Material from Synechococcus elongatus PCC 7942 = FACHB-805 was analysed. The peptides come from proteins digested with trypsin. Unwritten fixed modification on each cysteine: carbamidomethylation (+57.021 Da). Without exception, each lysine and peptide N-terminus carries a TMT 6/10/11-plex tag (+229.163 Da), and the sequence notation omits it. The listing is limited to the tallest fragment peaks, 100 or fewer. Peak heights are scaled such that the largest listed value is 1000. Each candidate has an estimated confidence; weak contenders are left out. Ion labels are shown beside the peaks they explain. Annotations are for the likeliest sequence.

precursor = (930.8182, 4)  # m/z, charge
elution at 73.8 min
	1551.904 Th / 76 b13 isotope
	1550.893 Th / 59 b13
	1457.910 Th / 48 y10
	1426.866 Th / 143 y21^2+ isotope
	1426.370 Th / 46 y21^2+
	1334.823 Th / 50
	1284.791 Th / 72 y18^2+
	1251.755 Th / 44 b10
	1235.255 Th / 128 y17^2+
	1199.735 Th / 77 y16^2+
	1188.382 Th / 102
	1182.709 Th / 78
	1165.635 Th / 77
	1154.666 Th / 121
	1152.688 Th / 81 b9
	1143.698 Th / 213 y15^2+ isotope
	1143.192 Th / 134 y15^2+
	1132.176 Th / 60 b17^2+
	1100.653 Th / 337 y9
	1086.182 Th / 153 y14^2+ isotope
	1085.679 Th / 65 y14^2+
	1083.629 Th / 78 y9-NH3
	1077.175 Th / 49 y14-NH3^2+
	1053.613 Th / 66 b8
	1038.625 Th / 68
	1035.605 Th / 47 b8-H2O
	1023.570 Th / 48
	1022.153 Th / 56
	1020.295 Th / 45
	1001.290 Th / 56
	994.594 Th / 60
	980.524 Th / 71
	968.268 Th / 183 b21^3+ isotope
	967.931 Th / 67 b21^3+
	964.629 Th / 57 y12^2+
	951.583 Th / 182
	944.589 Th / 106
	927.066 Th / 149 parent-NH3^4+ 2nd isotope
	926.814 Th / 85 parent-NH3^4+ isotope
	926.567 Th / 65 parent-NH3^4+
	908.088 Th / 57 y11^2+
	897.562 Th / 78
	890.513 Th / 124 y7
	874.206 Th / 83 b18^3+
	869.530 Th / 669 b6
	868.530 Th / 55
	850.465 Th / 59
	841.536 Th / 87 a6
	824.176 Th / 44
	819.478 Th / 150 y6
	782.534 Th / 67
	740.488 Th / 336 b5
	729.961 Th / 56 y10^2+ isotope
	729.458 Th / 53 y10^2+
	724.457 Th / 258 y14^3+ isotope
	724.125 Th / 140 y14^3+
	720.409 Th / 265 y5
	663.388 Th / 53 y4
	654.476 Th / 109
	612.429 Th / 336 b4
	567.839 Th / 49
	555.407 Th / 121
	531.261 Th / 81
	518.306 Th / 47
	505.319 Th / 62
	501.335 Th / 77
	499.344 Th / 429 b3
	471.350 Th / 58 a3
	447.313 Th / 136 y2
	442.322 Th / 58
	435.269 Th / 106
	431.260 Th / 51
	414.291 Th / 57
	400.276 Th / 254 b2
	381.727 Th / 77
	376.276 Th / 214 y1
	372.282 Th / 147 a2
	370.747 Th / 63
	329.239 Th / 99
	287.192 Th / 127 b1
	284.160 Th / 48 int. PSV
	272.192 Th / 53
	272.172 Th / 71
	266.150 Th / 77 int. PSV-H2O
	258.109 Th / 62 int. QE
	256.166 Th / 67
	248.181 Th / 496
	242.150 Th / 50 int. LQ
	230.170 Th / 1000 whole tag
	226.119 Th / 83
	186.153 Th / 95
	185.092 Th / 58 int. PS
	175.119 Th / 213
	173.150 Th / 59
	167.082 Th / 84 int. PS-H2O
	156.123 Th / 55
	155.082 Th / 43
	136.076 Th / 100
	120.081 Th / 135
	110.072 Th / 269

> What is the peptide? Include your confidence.
GIVLQEPSVVAIDQNLKKPLAVGSEAK - 0.99

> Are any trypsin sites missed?
Missed after K17; count 1.

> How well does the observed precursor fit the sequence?
Theory gives m/z 930.8166; the error is then +1.7 ppm.

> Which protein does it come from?
Cell shape-determining protein MreB (mreB, Q31RI7), residues 30 to 56.